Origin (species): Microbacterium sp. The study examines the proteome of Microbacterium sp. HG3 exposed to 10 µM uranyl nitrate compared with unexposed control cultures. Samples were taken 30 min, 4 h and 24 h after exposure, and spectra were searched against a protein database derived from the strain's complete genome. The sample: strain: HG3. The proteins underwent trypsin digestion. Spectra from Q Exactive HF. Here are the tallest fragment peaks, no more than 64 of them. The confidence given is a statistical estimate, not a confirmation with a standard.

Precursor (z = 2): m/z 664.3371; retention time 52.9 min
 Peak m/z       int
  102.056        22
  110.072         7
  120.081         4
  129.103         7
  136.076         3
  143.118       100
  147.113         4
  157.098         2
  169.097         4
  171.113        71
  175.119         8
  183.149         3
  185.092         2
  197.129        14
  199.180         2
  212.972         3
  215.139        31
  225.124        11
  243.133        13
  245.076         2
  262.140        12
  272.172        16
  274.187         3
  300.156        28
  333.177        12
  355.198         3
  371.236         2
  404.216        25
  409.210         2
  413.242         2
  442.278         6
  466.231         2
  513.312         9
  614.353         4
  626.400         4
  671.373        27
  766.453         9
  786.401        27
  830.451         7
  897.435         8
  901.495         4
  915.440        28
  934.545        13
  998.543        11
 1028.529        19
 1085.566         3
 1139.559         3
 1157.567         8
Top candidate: GIELEDGPIAADK - probable, 90%
PTMs: none
Chemical formula: C57H94N14O22
Calculated monoisotopic mass: 1326.6667 Da
Matched intensity: 76%
Bond coverage: 10 of 12
Annotated peaks:
m/z 102.06: immonium E
m/z 129.10: y1-18
m/z 143.12: a2
m/z 147.11: y1
m/z 171.11: b2
m/z 215.14: int IE-28
m/z 225.12: int IE-18
m/z 243.13: int IE
m/z 245.08: int ED
m/z 262.14: y2
m/z 300.16: b3
m/z 333.18: y3
m/z 404.22: y4
m/z 413.24: b4
m/z 614.35: y6
m/z 671.37: y7
m/z 786.40: y8
m/z 897.44: y9-18
m/z 915.44: y9
m/z 1028.53: y10
m/z 1139.56: y11-18
m/z 1157.57: y11